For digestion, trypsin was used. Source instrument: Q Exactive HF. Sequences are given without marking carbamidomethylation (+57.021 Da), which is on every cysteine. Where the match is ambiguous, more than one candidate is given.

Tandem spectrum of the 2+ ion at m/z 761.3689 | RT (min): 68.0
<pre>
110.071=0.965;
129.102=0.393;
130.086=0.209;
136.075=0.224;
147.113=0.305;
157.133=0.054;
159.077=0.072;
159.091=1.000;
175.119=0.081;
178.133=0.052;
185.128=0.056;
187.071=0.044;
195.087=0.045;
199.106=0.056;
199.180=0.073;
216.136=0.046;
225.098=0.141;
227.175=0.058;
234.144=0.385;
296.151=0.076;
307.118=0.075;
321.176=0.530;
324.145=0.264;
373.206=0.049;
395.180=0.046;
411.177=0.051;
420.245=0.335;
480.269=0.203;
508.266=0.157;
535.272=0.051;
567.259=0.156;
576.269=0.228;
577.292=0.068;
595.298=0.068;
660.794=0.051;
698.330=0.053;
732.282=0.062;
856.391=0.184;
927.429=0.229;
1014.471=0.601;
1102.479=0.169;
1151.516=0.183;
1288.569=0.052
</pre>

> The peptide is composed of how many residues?
It contains 14 residues.

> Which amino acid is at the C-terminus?
Residue: lysine (K).

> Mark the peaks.
147.113 y1, 234.144 y2, 321.176 y3, 420.245 y4, 535.272 y5, 698.330 y6, 1014.471 y10, 576.269 y11^2, 185.128 b2, 508.266 b4, 595.298 b5, 129.102 y1-H2O, 130.086 y1-NH3, 216.136 y2-H2O, 567.259 y11-H2O^2, 660.794 y12-NH3^2, 577.292 b5-H2O, 157.133 a2, 480.269 a4, 159.077 internal SA, 225.098 internal HS, 296.151 internal WH-CO, 324.145 internal WH, 395.180 internal AWH, 411.177 internal WHS, 110.071 imm(H), 136.075 imm(Y), 159.091 imm(W)

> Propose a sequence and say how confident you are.
LAWHSAGTYDVSSK
Est. probability: 99%
Competing matches: none